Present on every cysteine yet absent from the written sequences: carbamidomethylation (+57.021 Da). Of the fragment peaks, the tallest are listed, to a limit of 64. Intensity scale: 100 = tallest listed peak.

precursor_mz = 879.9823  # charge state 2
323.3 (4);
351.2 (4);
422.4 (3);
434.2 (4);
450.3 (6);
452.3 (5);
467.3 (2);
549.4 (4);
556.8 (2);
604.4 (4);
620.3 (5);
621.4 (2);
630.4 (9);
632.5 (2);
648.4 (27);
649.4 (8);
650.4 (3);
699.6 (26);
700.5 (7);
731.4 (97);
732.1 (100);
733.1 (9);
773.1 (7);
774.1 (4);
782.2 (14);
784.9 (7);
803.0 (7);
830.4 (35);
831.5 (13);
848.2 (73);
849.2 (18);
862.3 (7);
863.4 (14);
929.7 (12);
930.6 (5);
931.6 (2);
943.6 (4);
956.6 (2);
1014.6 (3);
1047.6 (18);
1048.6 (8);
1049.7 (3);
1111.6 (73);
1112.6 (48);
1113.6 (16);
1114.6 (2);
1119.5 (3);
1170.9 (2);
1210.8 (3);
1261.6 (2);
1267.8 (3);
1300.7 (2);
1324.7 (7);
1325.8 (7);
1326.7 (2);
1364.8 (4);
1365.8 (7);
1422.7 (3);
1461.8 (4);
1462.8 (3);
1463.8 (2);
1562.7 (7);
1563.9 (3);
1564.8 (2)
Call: VPTPPGVPAIPGSVAM(ox)PR
Certainty: firm
Mods: oxidation on M16
Theoretical neutral mass: 1757.9498 Da
Cleavages seen: 9 of 17
Species: Homo sapiens
Order not shown by the fragments: V1-P2, P11-R18
Fragment annotation: 830.4 is y8 | 943.6 is y9 | 1014.6 is y10 | 1111.6 is y11 | 1267.8 is y13 | 1364.8 is y14 | 1461.8 is y15 | 731.4 is y15^2+ | 1562.7 is y16 | 782.2 is y16^2+ | 549.4 is b6 | 648.4 is b7 | 929.7 is b10 | 630.4 is b7-H2O | 620.3 is a7 | 649.4 is b7 isotope | 831.5 is y8 isotope | 930.6 is b10 isotope | 1112.6 is y11 isotope | 1462.8 is y15 isotope | 1563.9 is y16 isotope

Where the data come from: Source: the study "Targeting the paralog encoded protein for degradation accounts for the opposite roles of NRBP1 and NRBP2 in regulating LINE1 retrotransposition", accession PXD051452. The sample under study is from Homo sapiens. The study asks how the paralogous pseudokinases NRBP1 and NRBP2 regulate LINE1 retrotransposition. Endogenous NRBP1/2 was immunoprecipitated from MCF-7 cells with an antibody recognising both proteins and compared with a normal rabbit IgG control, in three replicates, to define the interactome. The sample: strain: MCF-7; material: cells; extract: immunoprecipitate, in-gel trypsin digest. The protease used was trypsin. Low-resolution MS/MS; allow 0.5 m/z on fragment masses.